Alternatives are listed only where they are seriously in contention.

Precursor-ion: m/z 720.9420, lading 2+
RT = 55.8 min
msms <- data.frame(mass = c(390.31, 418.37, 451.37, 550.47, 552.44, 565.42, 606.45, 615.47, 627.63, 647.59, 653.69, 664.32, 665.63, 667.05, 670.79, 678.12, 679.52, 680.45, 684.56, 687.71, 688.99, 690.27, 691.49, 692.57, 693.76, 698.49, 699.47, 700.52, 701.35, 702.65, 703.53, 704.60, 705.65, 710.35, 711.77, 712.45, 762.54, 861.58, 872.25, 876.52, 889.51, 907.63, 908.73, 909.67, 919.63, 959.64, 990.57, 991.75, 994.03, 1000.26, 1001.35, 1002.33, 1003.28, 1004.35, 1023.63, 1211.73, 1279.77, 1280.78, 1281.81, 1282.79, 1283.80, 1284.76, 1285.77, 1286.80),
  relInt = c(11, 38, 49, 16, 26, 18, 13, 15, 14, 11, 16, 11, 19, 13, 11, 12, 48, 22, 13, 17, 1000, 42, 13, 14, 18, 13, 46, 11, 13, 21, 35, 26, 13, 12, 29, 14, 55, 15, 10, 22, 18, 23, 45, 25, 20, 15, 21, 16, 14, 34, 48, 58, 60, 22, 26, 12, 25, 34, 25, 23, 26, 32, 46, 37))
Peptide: [+304.2071]-LM[+15.9949]NPLTK[+304.2071]
How sure: 90%
PTMs: a TMTpro tag on the N-terminus, oxidation on M2 and a TMTpro tag on K7 | Precursor error: +1.9 ppm
Peak assignments: y4 762.54; y1 451.37; b3 679.52; b1 418.37; y2 552.44; y6 1023.63; y5 876.52; b3 iso1 680.45; b6 990.57; b6 iso1 991.75

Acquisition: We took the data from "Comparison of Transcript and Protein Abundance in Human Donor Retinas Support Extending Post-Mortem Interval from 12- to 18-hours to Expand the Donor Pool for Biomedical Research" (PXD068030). The biological source of the sample is Homo sapiens. Protein digestion was performed with trypsin. Which instrument and fragmentation? Orbitrap Eclipse and CID. Fragment m/z values are accurate only to about 0.5.